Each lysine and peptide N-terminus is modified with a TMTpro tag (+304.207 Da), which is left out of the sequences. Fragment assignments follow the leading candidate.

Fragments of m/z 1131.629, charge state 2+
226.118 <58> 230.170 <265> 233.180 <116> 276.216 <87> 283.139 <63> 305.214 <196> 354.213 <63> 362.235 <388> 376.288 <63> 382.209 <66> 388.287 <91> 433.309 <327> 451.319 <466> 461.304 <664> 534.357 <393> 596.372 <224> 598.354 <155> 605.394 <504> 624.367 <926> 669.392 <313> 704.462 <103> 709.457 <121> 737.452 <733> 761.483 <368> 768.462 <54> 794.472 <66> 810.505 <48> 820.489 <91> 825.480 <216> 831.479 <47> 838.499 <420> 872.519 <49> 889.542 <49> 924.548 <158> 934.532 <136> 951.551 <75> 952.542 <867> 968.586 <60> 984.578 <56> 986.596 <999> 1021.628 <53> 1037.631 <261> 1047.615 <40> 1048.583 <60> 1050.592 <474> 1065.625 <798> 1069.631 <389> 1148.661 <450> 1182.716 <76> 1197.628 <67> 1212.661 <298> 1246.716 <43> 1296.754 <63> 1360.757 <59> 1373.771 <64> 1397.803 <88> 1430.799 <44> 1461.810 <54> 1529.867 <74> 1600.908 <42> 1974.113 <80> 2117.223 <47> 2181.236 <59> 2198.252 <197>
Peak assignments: 451.319 -> y1 +K; 598.354 -> y2 +M(+15.99); 669.392 -> y3 +A; 768.462 -> y4 +V; 825.480 -> y5 +G; 1050.592 -> y7 +PQ; 1197.628 -> y8 +M(+15.99); 362.235 -> b1 +G; 461.304 -> b2 +V; 624.367 -> b3 +Y; 737.452 -> b4 +L; 838.499 -> b5 +T; 952.542 -> b6 +N; 1065.625 -> b7 +I; 1212.661 -> b8 +M(+15.99); 534.357 -> y2-64; 605.394 -> y3-64; 704.462 -> y4-64; 761.483 -> y5-64; 889.542 -> y6-64; 986.596 -> y7-64; 1246.716 -> y9-64; 1360.757 -> y10-64; 1461.810 -> y11-64; 820.489 -> b5-18; 934.532 -> b6-18; 1047.615 -> b7-18; 1148.661 -> b8-64; 1373.771 -> b10-64; 1430.799 -> b11-64; 1529.867 -> b12-64; 1600.908 -> b13-64; 433.309 -> a2; 596.372 -> a3; 709.457 -> a4; 810.505 -> a5; 924.548 -> a6; 1037.631 -> a7; 226.118 -> int. PQ; 283.139 -> int. PQG; 382.209 -> int. PQGV; 305.214 -> cleaved tag
Peptide candidates:
1. GVYLTNIM(+15.99)PQGVAM(+15.99)K (firm, 99%)
Source protein: Na/Pi cotransporter C-terminal-associated protein 1 (Pdzk1, A0A0R4J1V0)
Location: 157-171
Organism: Mus musculus
Precursor neutral mass: 2261.243 Da
Order not shown by the fragments: P9-Q10

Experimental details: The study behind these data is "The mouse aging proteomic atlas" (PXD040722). The specimen is from Mus musculus. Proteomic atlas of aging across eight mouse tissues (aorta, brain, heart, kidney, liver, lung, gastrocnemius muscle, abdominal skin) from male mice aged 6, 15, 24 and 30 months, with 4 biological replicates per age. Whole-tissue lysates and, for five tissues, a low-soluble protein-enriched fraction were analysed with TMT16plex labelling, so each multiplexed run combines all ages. Digestion: trypsin. The instrument used was Orbitrap Fusion Lumos.